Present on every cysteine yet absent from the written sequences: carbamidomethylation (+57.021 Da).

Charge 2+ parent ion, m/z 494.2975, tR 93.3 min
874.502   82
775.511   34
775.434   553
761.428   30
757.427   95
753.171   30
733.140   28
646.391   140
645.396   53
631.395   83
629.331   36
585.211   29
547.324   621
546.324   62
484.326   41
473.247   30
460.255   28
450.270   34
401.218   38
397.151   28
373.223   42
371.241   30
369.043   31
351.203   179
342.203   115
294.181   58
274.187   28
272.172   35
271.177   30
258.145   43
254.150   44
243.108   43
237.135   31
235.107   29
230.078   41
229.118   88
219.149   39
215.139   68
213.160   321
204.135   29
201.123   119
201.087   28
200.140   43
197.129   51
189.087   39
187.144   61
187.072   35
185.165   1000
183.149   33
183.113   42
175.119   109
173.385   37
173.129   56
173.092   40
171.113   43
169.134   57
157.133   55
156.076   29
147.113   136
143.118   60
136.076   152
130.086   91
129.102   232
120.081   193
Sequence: VIEVPVGFK
Confidence: 99%
Molecular formula: C48H78N10O12 | Precursor error: +0.4 ppm | Matched intensity: 68% | Bonds covered: 7 of 8 | Order not fixed by the main ion series: V1-I2
Peaks accounted for: immonium F at 120.081, y1-H2O at 129.102, y1-NH3 at 130.086, y1 at 147.113, int(VP-CO) at 169.134, a2 at 185.165, int(VP) at 197.129, int(EV-CO) at 201.123, b2 at 213.160, int(EV) at 229.118, int(PVG) at 254.150, y2 at 294.181, b3 at 342.203, y3 at 351.203, int(PVGF) at 401.218, y4 at 450.270, y5 at 547.324, y6 at 646.391, y7-H2O at 757.427, y7 at 775.434

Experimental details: Experimental condition: organism: human gut microbiota; material: fecal microbes (stool). Proteins were subjected to digestion with trypsin. Instrument: Orbitrap Fusion, HCD.